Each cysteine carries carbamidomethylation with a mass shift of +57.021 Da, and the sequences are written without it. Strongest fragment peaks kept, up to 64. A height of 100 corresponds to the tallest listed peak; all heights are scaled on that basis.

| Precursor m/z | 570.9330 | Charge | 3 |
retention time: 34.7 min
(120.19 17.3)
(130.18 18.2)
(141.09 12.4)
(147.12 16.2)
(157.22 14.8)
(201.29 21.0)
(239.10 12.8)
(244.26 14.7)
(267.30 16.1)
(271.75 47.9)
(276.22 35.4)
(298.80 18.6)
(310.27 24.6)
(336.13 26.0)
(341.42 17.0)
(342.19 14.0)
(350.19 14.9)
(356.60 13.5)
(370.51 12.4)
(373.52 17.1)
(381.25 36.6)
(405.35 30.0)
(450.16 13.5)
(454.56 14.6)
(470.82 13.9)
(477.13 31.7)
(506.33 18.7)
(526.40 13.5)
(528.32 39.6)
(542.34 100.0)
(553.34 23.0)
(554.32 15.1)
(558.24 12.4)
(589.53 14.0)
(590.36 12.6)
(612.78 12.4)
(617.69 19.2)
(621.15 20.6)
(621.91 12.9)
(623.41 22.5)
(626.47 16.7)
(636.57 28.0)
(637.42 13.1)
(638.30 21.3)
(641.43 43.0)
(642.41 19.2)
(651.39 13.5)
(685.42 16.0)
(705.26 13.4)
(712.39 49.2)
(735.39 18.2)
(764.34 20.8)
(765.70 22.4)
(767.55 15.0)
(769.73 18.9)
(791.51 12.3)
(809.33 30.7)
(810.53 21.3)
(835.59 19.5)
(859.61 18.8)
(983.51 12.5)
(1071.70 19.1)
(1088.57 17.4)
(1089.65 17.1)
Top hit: [Carbamyl]-HEALENDFAVHETR (fair)
Measured neutral mass: 1709.777 Da
Identified fragments:
- 120.19: immonium F
- 157.22: y1-18
- 271.75: y4^2+
- 276.22: y2
- 310.27: b2
- 381.25: b3
- 405.35: y3
- 542.34: y4
- 623.41: b5
- 641.43: y5
- 642.41: y5 13C
- 712.39: y6
- 859.61: y7
- 1088.57: y9

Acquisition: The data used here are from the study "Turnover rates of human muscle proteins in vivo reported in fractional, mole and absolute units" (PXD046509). Source species: Homo sapiens. Recorded for this sample: material: vastus lateralis muscle; clinical group: healthy, physically active; treatment: daily deuterium oxide (D2O) intake; time: day 8 of D2O intake. enzyme=trypsin. Instrument: Q Exactive HF; fragmentation: HCD. Fragments were measured at unit resolution, so match them within 0.5 m/z.